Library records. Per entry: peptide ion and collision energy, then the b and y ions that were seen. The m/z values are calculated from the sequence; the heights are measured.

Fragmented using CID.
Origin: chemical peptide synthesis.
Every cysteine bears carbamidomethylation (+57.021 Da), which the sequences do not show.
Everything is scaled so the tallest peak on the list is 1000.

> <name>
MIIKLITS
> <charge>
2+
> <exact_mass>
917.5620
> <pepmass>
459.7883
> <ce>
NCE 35
Mass       int        label
================================
207.098    90         y2
245.132    370        b2
358.216    60         b3
394.268    10         y7++
407.267    130        b7++
433.266    30         y4
486.311    10         b4
561.361    130        y5
599.395    20         b5
674.445    1000       y6
712.479    190        b6
787.529    90         y7
813.527    160        b7

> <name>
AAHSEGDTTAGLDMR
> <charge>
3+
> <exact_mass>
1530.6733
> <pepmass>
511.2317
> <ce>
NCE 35
Mass       int        label
================================
175.119    10         y1
267.639    30         y4++
296.150    20         y5++
306.159    130        y2
331.668    170        y6++
382.192    80         y7++
385.159    50         b8++
421.186    280        y3
432.716    30         y8++
435.683    270        b9++
471.202    910        b10++
496.215    20         b5
499.712    920        b11++
534.270    160        y4
556.254    290        b12++
591.292    1000       y5
613.768    110        b13++
662.329    270        y6
668.263    30         b7
679.288    20         b14++
763.377    30         y7
769.311    50         b8
870.359    90         b9
941.396    10         b10
998.417    30         b11

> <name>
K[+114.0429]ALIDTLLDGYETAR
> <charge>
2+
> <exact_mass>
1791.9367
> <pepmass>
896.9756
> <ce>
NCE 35
Mass       int        label
================================
314.182    110        b2
347.204    70         y3
427.266    360        b3
476.246    120        y4
540.350    380        b4
627.304    20         y11++
639.310    80         y5
655.377    220        b5
696.331    840        y6
756.425    130        b6
811.358    580        y7
869.509    350        b7
924.442    590        y8
982.593    300        b8
1037.526   250        y9
1097.620   360        b9
1138.574   470        y10
1154.642   40         b10
1253.601   1000       y11
1317.705   90         b11
1366.685   600        y12
1446.747   60         b12
1479.769   430        y13
1547.795   20         b13
1550.806   40         y14
1618.832   40         b14

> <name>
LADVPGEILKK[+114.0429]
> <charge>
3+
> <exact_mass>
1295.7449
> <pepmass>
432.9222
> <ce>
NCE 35
Mass       int        label
================================
185.128    180        b2
251.671    20         y3++
261.156    50         y1
300.155    80         b3
308.213    70         y4++
372.734    50         y5++
389.251    110        y2
399.224    160        b4
401.245    20         y6++
449.771    1000       y7++
499.306    160        y8++
502.335    150        y3
518.805    40         b10++
553.298    10         b6
556.819    760        y9++
592.338    370        y10++
615.419    50         y4
682.341    90         b7
795.425    20         b8
801.483    10         y6
898.536    40         y7

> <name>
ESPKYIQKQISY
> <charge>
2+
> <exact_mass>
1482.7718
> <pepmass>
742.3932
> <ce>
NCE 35
Mass       int        label
================================
269.113    70         y2
382.197    40         y3
440.250    10         y7++
442.230    20         b4
487.769    40         b8++
510.256    70         y4
521.782    30         y8++
551.798    70         b9++
585.830    210        y9++
605.293    60         b5
608.340    320        b10++
634.356    1000       y10++
638.351    220        y5
651.856    290        b11++
677.872    310        y11++
718.377    90         b6
766.409    150        y6
846.436    110        b7
879.493    170        y7
974.531    160        b8
1042.557   220        y8
1102.589   80         b9
1170.652   30         y9
1215.673   60         b10
1267.704   20         y10

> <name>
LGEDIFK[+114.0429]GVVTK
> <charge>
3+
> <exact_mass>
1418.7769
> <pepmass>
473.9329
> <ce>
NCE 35
Mass       int        label
================================
147.113    20         y1
171.113    60         b2
223.652    10         y4++
248.160    120        y2
252.163    20         y5++
300.155    70         b3
347.229    220        y3
373.232    550        y6++
415.182    190        b4
446.297    350        y4
459.240    100        b7++
487.751    20         b8++
503.319    1000       y5
528.266    170        b5
560.822    130        y9++
586.819    30         b10++
625.343    240        y10++
637.343    10         b11++
653.854    830        y11++
675.335    160        b6
745.457    80         y6
892.525    30         y7
974.494    10         b8
1073.563   10         b9

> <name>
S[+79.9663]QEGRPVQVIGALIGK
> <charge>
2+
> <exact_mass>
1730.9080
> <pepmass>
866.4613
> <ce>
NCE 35
Mass       int        label
================================
296.064    40         b2
317.218    110        y3
425.107    40         b3
430.302    220        y4
449.790    10         y9++
482.128    110        b4
499.324    50         y10++
501.340    40         y5
531.242    30         b9++
558.361    390        y6
587.784    60         b10++
616.295    360        b11++
625.901    140        y12++
638.229    210        b5
651.814    680        b12++
654.411    750        y13++
671.445    240        y7
708.356    190        b13++
718.933    590        y14++
735.282    70         b6
764.898    130        b14++
770.513    320        y8
782.962    1000       y15++
793.409    210        b15++
834.351    630        b7
898.572    60         y9
962.409    60         b8
997.640    20         y10
1061.478   70         b9
1094.693   450        y11
1174.562   80         b10
1231.583   80         b11
1250.794   10         y12
1302.620   110        b12
1415.704   120        b13
1528.788   90         b14
1585.810   60         b15